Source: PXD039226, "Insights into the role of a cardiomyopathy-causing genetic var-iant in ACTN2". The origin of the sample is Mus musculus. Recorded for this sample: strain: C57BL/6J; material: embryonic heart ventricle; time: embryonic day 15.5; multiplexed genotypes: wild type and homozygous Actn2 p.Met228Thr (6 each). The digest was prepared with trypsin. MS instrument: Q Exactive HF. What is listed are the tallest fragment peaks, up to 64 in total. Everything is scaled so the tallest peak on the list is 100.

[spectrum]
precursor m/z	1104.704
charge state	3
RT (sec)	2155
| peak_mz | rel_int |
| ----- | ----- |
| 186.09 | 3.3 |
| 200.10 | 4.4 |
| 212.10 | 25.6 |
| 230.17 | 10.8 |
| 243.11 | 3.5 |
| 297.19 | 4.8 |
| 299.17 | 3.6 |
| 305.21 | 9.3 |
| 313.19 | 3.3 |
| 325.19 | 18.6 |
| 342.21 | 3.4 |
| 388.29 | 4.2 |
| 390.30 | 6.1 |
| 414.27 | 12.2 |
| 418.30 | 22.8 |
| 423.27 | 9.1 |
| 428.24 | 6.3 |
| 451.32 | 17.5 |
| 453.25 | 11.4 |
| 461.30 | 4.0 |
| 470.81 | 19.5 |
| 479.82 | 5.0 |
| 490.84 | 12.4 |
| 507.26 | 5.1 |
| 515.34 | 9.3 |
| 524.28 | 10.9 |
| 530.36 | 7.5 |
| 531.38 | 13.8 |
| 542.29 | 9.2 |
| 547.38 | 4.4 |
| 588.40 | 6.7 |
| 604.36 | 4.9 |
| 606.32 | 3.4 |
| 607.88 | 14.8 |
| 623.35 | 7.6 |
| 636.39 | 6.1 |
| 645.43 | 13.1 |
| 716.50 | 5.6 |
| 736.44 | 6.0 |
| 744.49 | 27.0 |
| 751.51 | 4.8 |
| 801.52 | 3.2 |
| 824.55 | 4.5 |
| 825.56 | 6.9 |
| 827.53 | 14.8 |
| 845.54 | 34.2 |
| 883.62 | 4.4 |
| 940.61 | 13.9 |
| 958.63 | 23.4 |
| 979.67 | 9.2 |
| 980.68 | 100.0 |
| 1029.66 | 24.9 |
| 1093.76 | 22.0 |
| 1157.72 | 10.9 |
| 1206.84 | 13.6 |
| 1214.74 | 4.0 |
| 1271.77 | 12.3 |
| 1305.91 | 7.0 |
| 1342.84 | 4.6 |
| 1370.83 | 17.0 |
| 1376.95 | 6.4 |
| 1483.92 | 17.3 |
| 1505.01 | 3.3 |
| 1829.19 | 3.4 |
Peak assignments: [(451.32, "y1 +K[+304.2071]"), (883.62, "y2 +K[+304.2071]"), (980.68, "y3 +P"), (490.84, "y3 2+"), (1093.76, "y4 +L"), (547.38, "y4 2+"), (1206.84, "y5 +L"), (1305.91, "y6 +V"), (1376.95, "y7 +A"), (1505.01, "y8 +Q"), (1829.19, "y11 +PNI"), (418.30, "b1 +[+304.2071]-L"), (531.38, "b2 +L"), (588.40, "b3 +G"), (645.43, "b4 +G"), (744.49, "b5 +V"), (845.54, "b6 +T"), (958.63, "b7 +I"), (1029.66, "b8 +A"), (1157.72, "b9 +Q"), (1214.74, "b10 +G"), (1271.77, "b11 +G"), (1370.83, "b12 +V"), (1483.92, "b13 +L"), (827.53, "b6-H2O"), (940.61, "b7-H2O"), (390.30, "a1"), (716.50, "a5"), (1342.84, "a12"), (186.09, "internal QG"), (200.10, "internal AQ"), (212.10, "internal PN"), (243.11, "internal QGG"), (299.17, "internal QAV"), (313.19, "internal IAQ"), (325.19, "internal LPN"), (453.25, "internal PNIQ"), (524.28, "internal PNIQA"), (530.36, "internal PK[+304.2071]"), (623.35, "internal PNIQAV"), (305.21, "whole tag")]
Candidates: {"[+304.2071]-LLGGVTIAQGGVLPNIQAVLLPK[+304.2071]K[+304.2071]": 0.99}
Mods: a TMTpro tag on the N-terminus, a TMTpro tag on K23 and a TMTpro tag on K24
Share of listed intensity explained: 78%
Bonds covered: 21 of 23
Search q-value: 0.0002